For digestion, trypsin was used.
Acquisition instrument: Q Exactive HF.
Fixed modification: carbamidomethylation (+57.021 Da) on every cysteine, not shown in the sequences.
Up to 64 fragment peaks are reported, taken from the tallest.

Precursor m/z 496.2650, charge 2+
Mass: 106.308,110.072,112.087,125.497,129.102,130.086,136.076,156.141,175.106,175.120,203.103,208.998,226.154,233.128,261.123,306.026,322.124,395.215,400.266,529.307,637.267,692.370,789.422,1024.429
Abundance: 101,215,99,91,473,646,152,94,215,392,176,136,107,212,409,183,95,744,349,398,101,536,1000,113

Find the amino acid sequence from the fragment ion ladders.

Precursor neutral mass is 990.515 Da (m/z 496.2650, charge state 2+).

y ions in order from the C-terminus, measured from water plus a proton (19.018):
y1 175.120: +156.102 = R
y3 400.266: +225.146 = a gap, perhaps K + P
y4 529.307: +129.041 = E
y5 692.370: +163.063 = Y
y6 789.422: +97.052 = P
Last y -> MH+ (whole peptide): 202.10 = maybe T + T

Partial sequence: <202.10>PYE<225.146>R.

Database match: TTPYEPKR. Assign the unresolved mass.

- TT: calculated 202.095, observed 202.10
- PK: calculated 225.148, observed 225.146
Its calculated mass is 990.513 Da, and the precursor gives 990.515.

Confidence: firm
Fragment assignments: immonium R-NH3 112.09; immonium Y 136.08; a2 175.11; y1 175.12; b2 203.10; int PK 226.15; int PY-CO 233.13; int PY 261.12; y6^2 395.22; y3 400.27; y4 529.31; y5 692.37; y6 789.42